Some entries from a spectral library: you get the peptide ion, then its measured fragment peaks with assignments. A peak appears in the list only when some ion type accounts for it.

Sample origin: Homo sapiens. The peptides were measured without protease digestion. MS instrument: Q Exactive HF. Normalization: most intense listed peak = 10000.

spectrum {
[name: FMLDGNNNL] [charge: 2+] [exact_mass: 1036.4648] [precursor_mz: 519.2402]
|Product m/z|I|ion|
|---|---|---|
|86.0970|10000|imm L/I|
|87.0560|2969|imm N|
|88.0400|974|imm D|
|104.0530|467|imm M|
|120.0810|3953|imm F|
|132.1020|2192|y1|
|229.1190|633|y2-NH3|
|246.1460|344|y2|
|251.1220|6250|a2|
|279.1170|4043|b2|
|392.1990|376|b3|
|401.1420|303|internal DGNN|
|507.2290|704|b4|
|514.2270|411|y5-NH3|
}
Conf.: firm